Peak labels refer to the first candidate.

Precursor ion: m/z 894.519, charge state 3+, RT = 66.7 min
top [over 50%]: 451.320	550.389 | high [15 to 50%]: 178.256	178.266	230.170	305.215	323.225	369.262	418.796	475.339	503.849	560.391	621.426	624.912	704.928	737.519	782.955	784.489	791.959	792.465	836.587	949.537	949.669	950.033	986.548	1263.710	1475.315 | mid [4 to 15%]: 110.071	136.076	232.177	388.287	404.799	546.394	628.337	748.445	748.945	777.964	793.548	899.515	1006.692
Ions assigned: y1 +K[+304.2071] 451.32, y2 +V 550.39, y3 +A 621.43, y4 +Y 784.49, y5 +D 899.52, y6 +S 986.55, b1 +[+304.2071]-K[+304.2071] 737.52, b1^2+ 369.26, b2 +V 836.59, b2^2+ 418.80, b3 +I 949.67, b3^2+ 475.34, b4 +G 1006.69, b4^2+ 503.85, b5^2+ +I 560.39, b6^2+ +E 624.91, b7^2+ +C[+57.0215] 704.93, b8^2+ +S 748.45, b9^2+ +S 791.96, b12^2+ +ISD 949.54, b9-H2O^2+ 782.96, imm Y 136.08, intact tag 305.22, b8^2+ isotope 748.95, b9^2+ isotope 792.47, b12^2+ isotope 950.03
Ranking:
* [+304.2071]-K[+304.2071]VIGIEC[+57.0215]SSISDYAVK[+304.2071] - high
PTMs: a TMTpro tag on the N-terminus, a TMTpro tag on K1, carbamidomethylation on C7 and a TMTpro tag on K16
Molecular formula: C101[13C]21H204N22[15N]6O35S
Monoisotopic mass: 2680.5291 Da
Share of listed intensity explained: 75%
Bond coverage: 15 of 15
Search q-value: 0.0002

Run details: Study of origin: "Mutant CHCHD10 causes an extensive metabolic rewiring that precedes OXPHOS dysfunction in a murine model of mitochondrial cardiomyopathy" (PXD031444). Organism: Mus musculus. Sample details: material: heart. Cleavage enzyme: trypsin. MS/MS on Orbitrap Fusion Lumos, fragmentation by HCD.